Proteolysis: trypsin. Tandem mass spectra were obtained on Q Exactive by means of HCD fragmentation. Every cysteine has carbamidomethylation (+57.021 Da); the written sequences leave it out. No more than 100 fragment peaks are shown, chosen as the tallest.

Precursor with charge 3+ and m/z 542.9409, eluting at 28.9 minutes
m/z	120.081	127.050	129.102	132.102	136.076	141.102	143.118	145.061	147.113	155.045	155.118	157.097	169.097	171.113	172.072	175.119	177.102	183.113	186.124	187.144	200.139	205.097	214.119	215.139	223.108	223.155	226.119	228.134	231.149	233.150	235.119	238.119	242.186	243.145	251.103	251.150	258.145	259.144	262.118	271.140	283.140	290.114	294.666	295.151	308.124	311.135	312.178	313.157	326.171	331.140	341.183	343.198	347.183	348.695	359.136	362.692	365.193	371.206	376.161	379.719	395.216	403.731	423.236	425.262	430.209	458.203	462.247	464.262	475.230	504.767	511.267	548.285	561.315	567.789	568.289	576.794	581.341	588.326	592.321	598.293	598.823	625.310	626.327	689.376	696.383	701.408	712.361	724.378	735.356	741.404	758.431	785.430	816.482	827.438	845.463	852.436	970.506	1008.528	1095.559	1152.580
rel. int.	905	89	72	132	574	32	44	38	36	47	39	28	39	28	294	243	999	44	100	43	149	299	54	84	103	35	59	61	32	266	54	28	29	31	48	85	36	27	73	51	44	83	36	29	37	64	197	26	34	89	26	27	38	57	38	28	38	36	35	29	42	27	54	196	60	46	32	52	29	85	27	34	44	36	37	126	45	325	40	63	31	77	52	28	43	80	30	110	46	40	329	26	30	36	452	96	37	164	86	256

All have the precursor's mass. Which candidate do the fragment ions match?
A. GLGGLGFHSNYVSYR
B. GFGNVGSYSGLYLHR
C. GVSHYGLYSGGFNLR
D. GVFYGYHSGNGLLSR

Pick B, GFGNVGSYSGLYLHR. The matched b and y ions number 3 for A, 21 for B, 2 for C and 2 for D.

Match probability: 0.99
Assignments:
y(1): 175.119
y(2): 312.178
y(3): 425.262
y(4): 588.326
y(4)^2+: 294.666
y(5): 701.408
y(6): 758.431
y(6)^2+: 379.719
y(7): 845.463
y(7)^2+: 423.236
y(8): 1008.528
y(8)^2+: 504.767
y(9): 1095.559
y(9)^2+: 548.285
y(10): 1152.580
y(10)^2+: 576.794
y(11)^2+: 626.327
b(2): 205.097
b(3): 262.118
b(4): 376.161
b(5): 475.230
y(2)-NH3: 295.151
y(6)-NH3: 741.404
y(6)-NH3^2+: 371.206
y(10)-H2O^2+: 567.789
b(4)-NH3: 359.136
b(5)-NH3: 458.203
a(2): 177.102
int GS-H2O: 127.050
int VG-CO: 129.102
int GL-CO: 143.118
int GS: 145.061
int VG: 157.097
int GL: 171.113
int GN: 172.072
int NV-CO: 186.124
int NV: 214.119
int SY-CO: 223.108
int LH-CO: 223.155
int SY: 251.103
int LH: 251.150
int SGL: 258.145
int GNV: 271.140
int GSY-H2O: 290.114
int GSY: 308.124
Imm-F: 120.081
Imm-Y: 136.076
y(10)-H2O^2+ isotope: 568.289